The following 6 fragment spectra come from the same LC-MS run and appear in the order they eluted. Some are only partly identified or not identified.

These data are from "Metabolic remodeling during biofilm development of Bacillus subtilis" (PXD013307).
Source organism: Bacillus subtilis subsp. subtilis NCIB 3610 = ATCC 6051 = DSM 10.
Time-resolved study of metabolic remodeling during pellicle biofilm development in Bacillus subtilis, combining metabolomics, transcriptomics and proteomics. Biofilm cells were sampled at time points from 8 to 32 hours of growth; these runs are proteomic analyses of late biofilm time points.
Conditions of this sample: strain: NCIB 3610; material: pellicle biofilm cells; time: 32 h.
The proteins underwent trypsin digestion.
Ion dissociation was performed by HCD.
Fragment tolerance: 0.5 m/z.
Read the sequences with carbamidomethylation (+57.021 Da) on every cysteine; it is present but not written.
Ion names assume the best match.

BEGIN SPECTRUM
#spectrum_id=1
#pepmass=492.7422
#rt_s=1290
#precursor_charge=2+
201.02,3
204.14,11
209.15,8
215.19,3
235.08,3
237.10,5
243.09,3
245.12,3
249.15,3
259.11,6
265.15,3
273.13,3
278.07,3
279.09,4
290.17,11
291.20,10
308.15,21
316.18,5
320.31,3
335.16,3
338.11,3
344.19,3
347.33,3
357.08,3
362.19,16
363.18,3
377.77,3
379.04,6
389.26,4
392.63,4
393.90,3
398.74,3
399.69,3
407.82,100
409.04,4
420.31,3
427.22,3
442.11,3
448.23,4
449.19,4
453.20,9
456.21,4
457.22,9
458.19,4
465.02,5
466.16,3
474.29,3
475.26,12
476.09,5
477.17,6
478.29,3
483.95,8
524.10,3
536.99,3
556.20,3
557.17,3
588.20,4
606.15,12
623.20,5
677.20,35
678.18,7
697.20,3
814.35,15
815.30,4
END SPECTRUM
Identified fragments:
204.14  y2 +GK
362.19  y4 +AS
477.17  y5 +D
606.15  y6 +E
677.20  y7 +A
814.35  y8 +H
407.82  y8++
457.22  y9++ +V
308.15  b3 +AVH
623.20  b6 +AED
273.13  y3-H2O
344.19  y4-H2O
588.20  y6-H2O
290.17  b3-H2O
483.95  prec-H2O++
363.18  y4 M+1
678.18  y7 M+1
815.30  y8 M+1
Likeliest peptide: AVHAEDASGK - very strong
Chemical formula: C40H65N13O16 | Precursor mass error: +2.7 ppm | Species: Bacillus subtilis

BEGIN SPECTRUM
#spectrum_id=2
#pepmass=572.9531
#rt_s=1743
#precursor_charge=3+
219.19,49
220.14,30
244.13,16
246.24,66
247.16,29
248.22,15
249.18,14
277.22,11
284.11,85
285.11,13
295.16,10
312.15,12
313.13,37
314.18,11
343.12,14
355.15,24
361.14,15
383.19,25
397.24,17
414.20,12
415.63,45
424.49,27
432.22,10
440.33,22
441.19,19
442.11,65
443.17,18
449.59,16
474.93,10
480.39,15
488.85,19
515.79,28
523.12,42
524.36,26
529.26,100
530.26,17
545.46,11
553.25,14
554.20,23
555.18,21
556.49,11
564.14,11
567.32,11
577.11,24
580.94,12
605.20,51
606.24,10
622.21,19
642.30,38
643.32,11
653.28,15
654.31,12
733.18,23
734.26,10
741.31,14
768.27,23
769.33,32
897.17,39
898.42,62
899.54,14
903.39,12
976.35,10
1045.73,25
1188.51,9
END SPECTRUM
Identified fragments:
246.24  y2 +VK
361.14  y3 +D
432.22  y4 +A
529.26  y5 +P
642.30  y6 +L
741.31  y7 +V
976.35  b8
488.85  b8++
1188.51  b10 +VL
343.12  y3-H2O
313.13  b3-H2O
442.11  b4-H2O
605.20  b5-H2O
414.20  y4-H2O or y11-H2O+++
443.17  b4-H2O M+1
530.26  y5 M+1
606.24  b5-H2O M+1
Likeliest peptide: QSDEYKNE(-h2o)VLPADVK - moderate

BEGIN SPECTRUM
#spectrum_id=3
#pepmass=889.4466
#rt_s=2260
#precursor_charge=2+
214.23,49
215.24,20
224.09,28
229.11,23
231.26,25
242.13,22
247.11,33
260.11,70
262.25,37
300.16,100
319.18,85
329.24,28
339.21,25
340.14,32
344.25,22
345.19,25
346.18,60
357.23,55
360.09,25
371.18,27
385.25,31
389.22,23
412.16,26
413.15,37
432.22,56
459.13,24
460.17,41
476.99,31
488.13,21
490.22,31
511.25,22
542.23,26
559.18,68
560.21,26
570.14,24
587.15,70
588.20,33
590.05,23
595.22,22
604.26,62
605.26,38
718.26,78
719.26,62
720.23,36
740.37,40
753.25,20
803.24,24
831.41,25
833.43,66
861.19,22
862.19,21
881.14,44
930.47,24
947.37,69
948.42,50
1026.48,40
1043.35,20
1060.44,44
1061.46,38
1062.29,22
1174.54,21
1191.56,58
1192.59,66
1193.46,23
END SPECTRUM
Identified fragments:
260.11  y2 +LK
389.22  y3 +E
490.22  y4 +T
604.26  y5 +N
833.43  y7 +NN(deam)
947.37  y8 +N
1060.44  y9 +I
1191.56  y10 +M
242.13  b2 +KI
357.23  b3 +D
488.13  b4 +M
587.15  b5 +V
718.26  b6 +M
831.41  b7 +I
1174.54  b10 +NNN(deam)
371.18  y3-H2O
1043.35  y9-NH3
224.09  b2-H2O
339.21  b3-H2O
340.14  b3-NH3
570.14  b5-NH3
214.23  a2
329.24  a3
460.17  a4
588.20  b5 M+1
948.42  y8 M+1
Likeliest peptide: KIDMVMINNN(deam)NTELK - moderate; or KIDMVMINNNN(deam)TELK - very weak
Localization is not certain.
Species: Bacillus subtilis

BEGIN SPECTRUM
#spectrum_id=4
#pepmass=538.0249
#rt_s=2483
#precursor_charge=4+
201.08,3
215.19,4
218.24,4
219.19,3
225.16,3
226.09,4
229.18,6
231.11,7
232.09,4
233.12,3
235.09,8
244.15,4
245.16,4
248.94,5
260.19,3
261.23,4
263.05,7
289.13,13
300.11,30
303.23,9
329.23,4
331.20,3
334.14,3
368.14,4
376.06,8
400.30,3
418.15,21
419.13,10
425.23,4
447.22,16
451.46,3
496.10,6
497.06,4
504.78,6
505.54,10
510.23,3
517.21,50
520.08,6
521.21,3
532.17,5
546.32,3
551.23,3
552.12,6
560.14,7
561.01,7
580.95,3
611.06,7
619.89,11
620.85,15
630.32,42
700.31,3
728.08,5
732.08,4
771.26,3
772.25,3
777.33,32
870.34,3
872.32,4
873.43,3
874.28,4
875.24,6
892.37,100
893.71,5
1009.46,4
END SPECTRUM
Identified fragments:
303.23  y2 +KR
418.15  y3 +D
870.34  y7
732.08  y12++
201.08  b2 +LS
329.23  b3 +Q
Likeliest peptide: LSQLDENEVLHAYFADKR as its M+1 isotope - very strong
Chemical formula: C95H146N26O31 | Species: Bacillus subtilis

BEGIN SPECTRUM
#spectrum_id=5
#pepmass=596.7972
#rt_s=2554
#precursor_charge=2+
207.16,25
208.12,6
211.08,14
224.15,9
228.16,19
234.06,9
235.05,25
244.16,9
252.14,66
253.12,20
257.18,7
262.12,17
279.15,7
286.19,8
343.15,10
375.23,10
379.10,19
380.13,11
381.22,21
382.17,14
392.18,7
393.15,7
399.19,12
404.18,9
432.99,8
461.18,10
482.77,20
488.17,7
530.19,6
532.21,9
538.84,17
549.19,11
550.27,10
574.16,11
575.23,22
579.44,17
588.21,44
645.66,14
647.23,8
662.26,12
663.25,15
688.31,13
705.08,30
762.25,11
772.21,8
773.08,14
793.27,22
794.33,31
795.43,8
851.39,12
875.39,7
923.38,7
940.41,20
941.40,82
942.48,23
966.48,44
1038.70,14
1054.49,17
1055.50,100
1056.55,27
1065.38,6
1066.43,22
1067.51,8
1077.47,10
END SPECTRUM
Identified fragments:
550.27  y4
663.25  y5 +L
794.33  y6 +M
941.40  y7 +F
1055.50  y8 +N
252.14  b2 +HN
399.19  b3 +F
530.19  b4 +M
772.21  b6 +LQ(deam)
404.18  y3-NH3
923.38  y7-H2O
234.06  b2-H2O
235.05  b2-NH3
795.43  y6 M+1
942.48  y7 M+1
1056.55  y8 M+1
Likeliest peptide: HNFMLQ(deam)FVR - strong
Chemical formula: C55H81N15O13S | Precursor mass error: -5.1 ppm | Species: Bacillus subtilis

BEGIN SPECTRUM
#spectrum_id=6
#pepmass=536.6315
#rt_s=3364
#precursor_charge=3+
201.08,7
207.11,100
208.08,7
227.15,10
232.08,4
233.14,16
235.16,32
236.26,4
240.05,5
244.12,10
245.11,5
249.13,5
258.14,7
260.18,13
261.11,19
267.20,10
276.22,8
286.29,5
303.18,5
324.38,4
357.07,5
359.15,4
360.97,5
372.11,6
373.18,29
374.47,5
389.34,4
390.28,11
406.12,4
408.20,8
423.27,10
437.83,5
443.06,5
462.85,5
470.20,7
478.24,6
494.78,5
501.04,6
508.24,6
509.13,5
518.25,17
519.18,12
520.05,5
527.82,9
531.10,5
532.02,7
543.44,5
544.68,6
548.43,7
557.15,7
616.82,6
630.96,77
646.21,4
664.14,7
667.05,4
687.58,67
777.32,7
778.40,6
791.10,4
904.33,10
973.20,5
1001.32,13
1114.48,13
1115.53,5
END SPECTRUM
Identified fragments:
260.18  y2 +IK
373.18  y3 +L
470.20  y4 +P
557.15  y5 +S
904.33  y8 +D(-h2o)HL
544.68  y10++ +AL
630.96  y12++ +GD
687.58  y13++ +I
235.16  b2 +SF
207.11  a2
Likeliest peptide: SFIGDALD(-h2o)HLSPLIK - weak; or SFIGDALDHLS(-h2o)PLIK - very weak; or SFIGD(-h2o)ALDHLSPLIK - very weak
Localization is not certain.
Species: Bacillus subtilis